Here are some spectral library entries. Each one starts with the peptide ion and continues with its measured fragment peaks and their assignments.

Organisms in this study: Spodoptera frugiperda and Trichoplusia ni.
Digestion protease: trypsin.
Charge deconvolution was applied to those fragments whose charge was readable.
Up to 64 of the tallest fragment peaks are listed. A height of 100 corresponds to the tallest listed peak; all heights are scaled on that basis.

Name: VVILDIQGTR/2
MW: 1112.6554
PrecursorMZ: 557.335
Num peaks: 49
129.102 3
130.065 2
130.087 3
132.081 2
143.046 3
147.113 6
159.091 2
171.149 38 a2
175.119 3 y1
178.210 1
185.164 4 internal-VI-CO
187.072 3
199.144 37 b2
199.179 8 internal-IL-CO
213.160 2 internal-VI
227.176 4 internal-IL
244.093 5
246.182 2
267.206 2
274.119 13
300.102 5
302.113 3
312.228 12 b3
317.219 2
333.189 5 y3
342.203 5 internal-ILD
357.124 5
366.177 1
382.137 3
437.215 2
444.223 1 y4-NH3
449.259 1 y8-H2O(2+)
449.762 1 y8-H2O(2+) isotope
461.246 9 y4
548.252 2
566.257 2
567.363 3
574.330 24 y5
682.387 4
683.239 2
689.358 59 y6
785.432 2
796.324 2
802.444 73 y7
811.431 13
867.363 5
915.527 100 y8
980.493 1
1014.592 8 y9
Est. probability: 0.99

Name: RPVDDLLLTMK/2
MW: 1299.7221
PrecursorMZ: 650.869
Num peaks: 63
120.080 3
129.102 8 y1-H2O
130.087 4 y1-NH3
136.075 2
147.113 12 y1
157.108 2
197.128 1
199.181 19
204.134 2
215.102 2
219.149 2
221.085 1
225.042 1
227.176 8
239.094 3
278.154 10 y2
291.166 3
299.061 1
316.149 2
341.018 4
355.071 6
359.029 14
379.202 9 y3
407.229 1
429.089 7
461.768 2 b8(2+)
468.256 4 b4
492.288 3 y4
583.282 8 b5
594.778 1
621.840 2
641.869 7 p-H2O(2+)
642.362 3 p-NH3(2+)
642.856 2
680.340 7
696.370 15 b6
705.319 2
781.453 2 a7
809.454 30 b7
812.868 2
817.392 8
833.478 1 y7
853.893 1
863.384 1
888.425 1
894.546 8 a8
922.537 20 b8
945.457 7
979.564 6
995.595 3 a9
1005.576 15 b9-H2O
1023.586 19 b9
1056.463 6
1126.629 8 y10-H2O
1136.613 1 b10-H2O
1144.633 2 y10
1154.615 6 b10
1188.543 4
1245.577 15
1300.732 100 p
1509.686 3
1606.705 2
1723.786 4
Est. probability: 0.99

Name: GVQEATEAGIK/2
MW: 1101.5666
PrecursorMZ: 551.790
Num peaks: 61
120.081 2
121.314 3
122.034 3
123.237 3
124.392 3
129.102 66 a2
130.087 3 y1-NH3
131.434 3
136.076 3
142.085 3
147.113 17 y1
147.387 4
147.424 4
157.098 25 b2
157.134 26
160.709 3
185.129 28
202.083 5
230.112 4 internal-QE-CO
241.082 4
258.109 15 internal-QE
258.145 4
260.197 3 y2
272.160 3
275.173 6
285.122 3
285.156 18 b3
310.175 4
311.172 4
317.220 13 y3
336.193 4 y7-H2O(2+)
386.204 6
388.255 26 y4
404.214 12
431.228 14
456.228 5
469.236 4
491.266 5
503.282 25
517.298 17 y5
541.220 7
602.323 4
603.333 6
616.367 4
618.347 39 y6
669.283 4
671.369 4 y7-H2O
689.385 73 y7
717.415 13
754.723 4
782.366 4
818.428 100 y8
831.465 14
888.493 6
901.465 5
918.491 72
928.473 91 y9-H2O
929.460 34 y9-NH3
946.487 35 y9
989.529 54
1084.569 8
Est. probability: 0.99

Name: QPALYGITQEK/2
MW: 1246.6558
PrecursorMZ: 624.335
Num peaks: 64
129.103 4 y1-H2O
130.086 3 y1-NH3
136.076 4 Imm-Y
147.113 6 y1
157.134 8 internal-AL-CO
169.097 2 internal-PA
180.113 2
181.098 3
185.092 2
185.129 2 internal-AL
208.108 11 b2-H2O
209.092 4 b2-NH3
230.114 4 internal-TQ
240.135 2
249.160 2
252.135 10
258.109 1 internal-QE
258.145 5 y2-H2O
276.155 8 y2
279.145 2 b3-H2O
280.129 2 b3-NH3
297.157 1 b3
348.193 2 internal-ALY
359.158 3 internal-TQE
365.219 31
386.204 4 y3-H2O
387.187 6 y3-NH3
392.228 3 b4-H2O
393.214 14 b4-NH3
404.214 7 y3
489.239 1
505.262 22 y4
528.285 2
529.267 2
555.295 2 b5-H2O
556.277 3 b5-NH3
567.321 3
612.314 4 b6-H2O
613.305 4 b6-NH3
618.347 6 y5
675.369 58 y6
692.324 2
697.406 3
718.350 2
725.400 12 b7-H2O
798.451 2
808.427 3
809.417 2
821.408 2 y7-NH3
826.447 9 b8-H2O
838.432 53 y7
843.477 1
880.420 2
951.521 9 y8
954.507 9 b9-H2O
1004.534 1 y9-H2O
1022.553 18 y9
1034.494 5
1055.552 3
1083.551 11 b10-H2O
1100.572 2
1119.607 2 y10
1211.643 7
1229.654 100
Est. probability: 0.99

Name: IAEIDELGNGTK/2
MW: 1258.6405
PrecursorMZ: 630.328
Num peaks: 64
120.081 13
129.103 8 y1-H2O
130.087 3 y1-NH3
147.113 5 y1
157.134 43 a2
173.092 4 internal-AE-CO
175.120 4
185.129 63 b2
187.108 6
191.118 4
197.129 6
201.087 12 internal-AE
207.113 36
215.139 12
219.113 2
225.123 2
229.118 3 internal-ID
235.108 10
245.076 8 internal-DE
248.162 2 y2
262.085 4
286.177 2 a3
305.182 12 y3
314.172 39 b3
340.152 6 internal-EID-H2O
343.206 3
350.135 39
357.677 4
358.163 6 internal-EID
399.258 4
419.226 6 y4
429.202 3 internal-AEID
459.224 5 y5-NH3
476.247 35 y5
487.205 2 internal-EIDE
553.301 6
558.242 2
589.333 30 y6
600.291 2
617.295 11
650.347 5
653.324 6
654.329 7
700.366 6 y7-H2O
714.348 11
718.374 24 y7
747.409 18
766.416 12
811.404 54
815.391 6 y8-H2O
816.380 7 y8-NH3
833.403 100 y8
896.457 6
897.472 2
929.467 2 y9-NH3
946.484 67 y9
996.511 10
997.503 28
1017.517 2
1057.516 21 y10-H2O
1075.530 76 y10
1128.566 2
1129.547 4 y11-NH3
1146.564 70 y11
Est. probability: 0.99